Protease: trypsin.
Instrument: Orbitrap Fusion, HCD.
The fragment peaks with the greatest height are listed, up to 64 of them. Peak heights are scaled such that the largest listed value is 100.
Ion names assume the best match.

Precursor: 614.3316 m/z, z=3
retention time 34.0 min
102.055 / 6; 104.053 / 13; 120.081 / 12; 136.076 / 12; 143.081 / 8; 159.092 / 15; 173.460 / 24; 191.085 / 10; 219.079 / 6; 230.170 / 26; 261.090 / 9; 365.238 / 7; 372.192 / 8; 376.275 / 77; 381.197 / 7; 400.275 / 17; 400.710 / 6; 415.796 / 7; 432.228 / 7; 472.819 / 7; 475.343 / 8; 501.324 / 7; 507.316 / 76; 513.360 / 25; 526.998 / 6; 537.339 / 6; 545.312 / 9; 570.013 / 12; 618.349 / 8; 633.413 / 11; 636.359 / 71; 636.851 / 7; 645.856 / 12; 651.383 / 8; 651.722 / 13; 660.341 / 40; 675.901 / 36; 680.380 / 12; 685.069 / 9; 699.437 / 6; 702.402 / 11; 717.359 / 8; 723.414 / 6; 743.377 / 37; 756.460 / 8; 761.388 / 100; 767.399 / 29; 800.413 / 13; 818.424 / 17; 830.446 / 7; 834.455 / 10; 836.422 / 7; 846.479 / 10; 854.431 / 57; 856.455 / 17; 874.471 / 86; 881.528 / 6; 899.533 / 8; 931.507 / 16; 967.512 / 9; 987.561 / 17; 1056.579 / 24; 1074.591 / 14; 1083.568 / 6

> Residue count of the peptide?
The peptide has 12 residues.

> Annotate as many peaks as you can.
376.28 y1 +K[TMT6plex], 507.32 y2 +M, 636.36 y3 +E, 767.40 y4 +M, 854.43 y5 +S, 967.51 y6 +L, 432.23 b2 +[TMT6plex]-SD, 545.31 b3 +L, 660.34 b4 +D, 761.39 b5 +T, 874.47 b6 +L, 987.56 b7 +L, 1074.59 b8 +S, 618.35 y3-H2O, 836.42 y5-H2O, 743.38 b5-H2O, 856.46 b6-H2O, 1056.58 b8-H2O, 846.48 a6, 191.09 int(SM-CO), 219.08 int(SM), 261.09 int(ME), 102.06 Imm-E, 104.05 Imm-M, 230.17 intact tag

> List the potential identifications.
[TMT6plex]-SDLDTLLSMEMK[TMT6plex] (99%)

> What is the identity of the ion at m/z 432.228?
The identity of the m/z 432.228 peak is b2: the first 2 residues (SD), charge 1+.

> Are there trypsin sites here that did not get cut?
None present.

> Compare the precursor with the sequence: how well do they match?
From the calculated m/z, 614.3315, an error of +0.1 ppm follows.